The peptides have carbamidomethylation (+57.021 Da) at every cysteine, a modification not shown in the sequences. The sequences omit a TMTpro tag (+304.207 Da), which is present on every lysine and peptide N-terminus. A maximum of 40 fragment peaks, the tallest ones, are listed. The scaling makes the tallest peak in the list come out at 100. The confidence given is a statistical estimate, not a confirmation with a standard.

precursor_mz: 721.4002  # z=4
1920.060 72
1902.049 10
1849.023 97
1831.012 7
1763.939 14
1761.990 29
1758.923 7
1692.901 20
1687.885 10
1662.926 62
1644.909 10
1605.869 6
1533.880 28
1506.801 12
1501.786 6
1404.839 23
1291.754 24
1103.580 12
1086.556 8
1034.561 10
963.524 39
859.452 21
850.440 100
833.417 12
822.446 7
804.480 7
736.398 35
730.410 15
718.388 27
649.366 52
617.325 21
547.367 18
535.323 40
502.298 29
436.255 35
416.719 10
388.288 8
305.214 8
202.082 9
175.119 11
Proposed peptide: MVNSNLASVEELKEIDVEVR 0.99
Explained intensity: 88%
Bond coverage: 17 of 19
Observed mass: 2881.572 Da
Peak identities: 175.119: y1, 202.082: internal NS, 305.214: tag ion, 436.255: b1, 502.298: y4, 535.323: b2, 617.325: y5, 649.366: b3, 718.388: b4-H2O, 730.410: y6, 736.398: b4, 804.480: internal EELK, 822.446: a5, 833.417: b5-NH3, 850.440: b5, 859.452: y7, 963.524: b6, 1034.561: b7, 1103.580: b8-H2O, 1291.754: y8, 1404.839: y9, 1533.880: y10, 1644.909: y11-H2O, 1662.926: y11, 1761.990: y12, 1831.012: y13-H2O, 1849.023: y13, 1902.049: y14-H2O, 1920.060: y14

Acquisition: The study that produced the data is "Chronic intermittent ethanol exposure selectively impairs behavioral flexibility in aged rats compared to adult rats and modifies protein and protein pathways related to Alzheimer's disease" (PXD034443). The sample is from Rattus norvegicus. Sample conditions: material: hippocampus; time: young adult (8 weeks old at start); tmt mix: ethanol gavage and water gavage rats; fraction: 23. Proteins were proteolysed with trypsin. The instrument was Q Exactive HF.